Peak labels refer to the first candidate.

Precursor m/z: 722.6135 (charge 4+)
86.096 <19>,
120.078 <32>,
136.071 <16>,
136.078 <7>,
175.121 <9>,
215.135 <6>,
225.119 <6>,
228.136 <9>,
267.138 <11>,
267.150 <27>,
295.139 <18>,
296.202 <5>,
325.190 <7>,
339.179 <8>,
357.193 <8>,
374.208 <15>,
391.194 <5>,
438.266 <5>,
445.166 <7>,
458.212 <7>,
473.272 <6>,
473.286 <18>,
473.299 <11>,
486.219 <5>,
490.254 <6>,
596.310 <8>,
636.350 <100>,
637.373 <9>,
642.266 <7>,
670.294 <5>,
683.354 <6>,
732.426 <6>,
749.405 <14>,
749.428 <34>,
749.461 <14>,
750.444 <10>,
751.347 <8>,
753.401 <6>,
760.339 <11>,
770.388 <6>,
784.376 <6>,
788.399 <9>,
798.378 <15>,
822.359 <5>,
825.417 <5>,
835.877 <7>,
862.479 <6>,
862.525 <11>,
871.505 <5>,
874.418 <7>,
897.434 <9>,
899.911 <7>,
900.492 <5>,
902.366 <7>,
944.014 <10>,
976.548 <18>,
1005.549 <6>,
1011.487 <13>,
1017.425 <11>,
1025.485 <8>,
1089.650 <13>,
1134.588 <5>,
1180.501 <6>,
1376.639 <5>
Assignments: 175.121 (y1), 374.208 (y3), 473.286 (y4), 636.350 (y5), 749.428 (y6), 862.525 (y7), 976.548 (y8), 1089.650 (y9), 944.014 (y16 2+), 295.139 (b2), 458.212 (b3), 902.366 (b7), 835.877 (b14 2+), 899.911 (b15 2+), 357.193 (y3-NH3), 642.266 (b5-H2O), 267.150 (a2), 228.136 (VQ internal), 325.190 (PVQ internal), 86.096 (imm L/I), 120.078 (imm F), 136.078 (imm Y)
Candidate peptides:
  FFYSDQNVDSRDPVQLNLLYVQAR	secure
Elemental formula: C130H195N35O40
Theoretical neutral mass: 2886.4301 Da
Precursor error: -1.8 ppm
Backbone bonds with an ion: 13 of 23
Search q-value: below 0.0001
Residues the ladder does not order: S4-N7, D9-V14, Q22-A23

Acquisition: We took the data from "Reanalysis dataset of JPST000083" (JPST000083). Species sampled: Homo sapiens. Sample conditions: strain: 414C2 induced pluripotent stem cell line; material: cells. Proteins were proteolysed with trypsin. MS instrument: TripleTOF 5600.